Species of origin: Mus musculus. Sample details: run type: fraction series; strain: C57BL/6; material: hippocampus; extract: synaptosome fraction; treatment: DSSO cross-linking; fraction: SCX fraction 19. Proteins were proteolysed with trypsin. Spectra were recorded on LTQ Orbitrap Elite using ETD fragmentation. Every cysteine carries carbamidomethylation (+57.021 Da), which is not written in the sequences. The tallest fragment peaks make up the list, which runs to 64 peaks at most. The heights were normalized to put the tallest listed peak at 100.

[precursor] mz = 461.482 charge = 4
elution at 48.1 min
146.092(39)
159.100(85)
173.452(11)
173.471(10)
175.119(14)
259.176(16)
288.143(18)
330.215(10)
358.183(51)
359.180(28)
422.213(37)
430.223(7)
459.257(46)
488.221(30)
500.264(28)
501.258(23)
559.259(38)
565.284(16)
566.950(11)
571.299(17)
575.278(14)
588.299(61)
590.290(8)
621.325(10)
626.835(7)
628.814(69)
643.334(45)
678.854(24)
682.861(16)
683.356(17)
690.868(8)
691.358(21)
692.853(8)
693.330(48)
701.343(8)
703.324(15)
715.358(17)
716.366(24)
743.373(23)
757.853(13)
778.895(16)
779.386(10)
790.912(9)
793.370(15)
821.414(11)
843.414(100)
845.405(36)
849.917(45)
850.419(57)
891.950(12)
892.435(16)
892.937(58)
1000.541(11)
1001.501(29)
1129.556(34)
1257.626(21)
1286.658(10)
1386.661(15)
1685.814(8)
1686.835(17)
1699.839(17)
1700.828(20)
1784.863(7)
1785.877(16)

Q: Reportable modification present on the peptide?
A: No, none to report.

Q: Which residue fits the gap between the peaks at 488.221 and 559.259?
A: The match is alanine (A): gap 71.038, residue mass 71.037.

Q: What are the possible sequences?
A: QLAEEDAARQRAEAER
Conf.: very strong

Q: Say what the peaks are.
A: 146.092 is c1, 159.100 is z1, 175.119 is y1, 259.176 is c2, 288.143 is z2, 330.215 is c3, 358.183 is z6(2+), 359.180 is z3, 422.213 is z7(2+), 459.257 is c4, 488.221 is z4, 500.264 is z8(2+), 501.258 is c9(2+), 559.259 is z5, 565.284 is c10(2+), 566.950 is z15(3+), 571.299 is z10(2+), 575.278 is y5, 588.299 is c5, 628.814 is z11(2+), 643.334 is c11(2+), 678.854 is c12(2+), 693.330 is z12(2+), 703.324 is c6, 715.358 is z6, 716.366 is z6+H, 743.373 is c13(2+), 757.853 is z13(2+), 778.895 is c14(2+), 793.370 is z14(2+), 843.414 is z7, 845.405 is c8, 849.917 is z15(2+), 850.419 is z15(2+) iso1, 1001.501 is c9, 1129.556 is c10, 1257.626 is z11+H, 1685.814 is c15, 1699.839 is z15+H

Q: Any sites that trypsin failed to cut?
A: The missed-cleavage count is 2, with no cut after R9 and R11.

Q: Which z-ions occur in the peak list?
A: z1, z2, z3, z4, z5, z6, z7, z8, z10, z11, z12, z13, z14 and z15.

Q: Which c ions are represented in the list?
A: c1, c2, c3, c4, c5, c6, c8, c9, c10, c11, c12, c13, c14 and c15.